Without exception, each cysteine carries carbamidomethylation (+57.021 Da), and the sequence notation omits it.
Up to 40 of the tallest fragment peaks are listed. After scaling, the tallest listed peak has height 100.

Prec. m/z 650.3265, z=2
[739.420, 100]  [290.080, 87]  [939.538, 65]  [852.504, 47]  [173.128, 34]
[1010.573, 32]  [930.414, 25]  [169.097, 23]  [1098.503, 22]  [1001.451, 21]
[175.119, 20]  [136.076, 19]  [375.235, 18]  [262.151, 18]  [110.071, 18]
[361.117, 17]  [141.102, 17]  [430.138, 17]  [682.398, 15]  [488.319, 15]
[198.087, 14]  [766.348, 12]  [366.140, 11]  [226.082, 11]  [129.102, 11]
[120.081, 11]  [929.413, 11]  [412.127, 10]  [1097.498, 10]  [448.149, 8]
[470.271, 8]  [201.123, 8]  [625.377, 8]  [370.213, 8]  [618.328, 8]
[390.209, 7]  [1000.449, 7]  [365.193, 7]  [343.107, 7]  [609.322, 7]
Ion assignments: 175.119 (y1), 262.151 (y2), 375.235 (y3), 488.319 (y4), 625.377 (y5), 682.398 (y6), 739.420 (y7), 370.213 (y7(2+)), 852.504 (y8), 939.538 (y9), 470.271 (y9(2+)), 1010.573 (y10), 290.080 (b2), 361.117 (b3), 448.149 (b4), 343.107 (b3-H2O), 430.138 (b4-H2O), 173.128 (int. SL-CO), 201.123 (int. SL), 365.193 (int. LGGH), 110.071 (imm. H)
Candidate sequences:
1. (carb)-N(deam)MASLGGHIISR (prob. 0.99)
Modified residues: carbamylation on the N-terminus and deamidation on N1 | Formula: C53H90N18O18S | Calculated monoisotopic mass: 1298.6401 Da | Mass error: -1.3 ppm | Matched intensity: 69% | Bonds covered: 10 of 11 | Protein: Aldehyde oxidase (AOX1, Q06278) | Residues whose order the peaks leave open: N1-M2

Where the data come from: The analysed material came from Homo sapiens. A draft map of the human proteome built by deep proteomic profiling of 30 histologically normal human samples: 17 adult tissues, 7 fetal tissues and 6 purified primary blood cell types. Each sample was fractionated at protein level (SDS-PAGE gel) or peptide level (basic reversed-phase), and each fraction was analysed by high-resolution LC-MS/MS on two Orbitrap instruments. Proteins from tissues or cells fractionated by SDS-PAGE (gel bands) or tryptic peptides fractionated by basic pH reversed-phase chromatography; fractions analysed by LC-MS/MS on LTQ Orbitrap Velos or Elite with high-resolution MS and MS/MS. Conditions of this sample: clinical group: histologically normal; time: adult; material: liver; extract: SDS-PAGE gel protein fractionation; method: gel fractionation, LTQ Orbitrap Velos; fraction: 13. Proteolysis: trypsin. Fragmentation: HCD.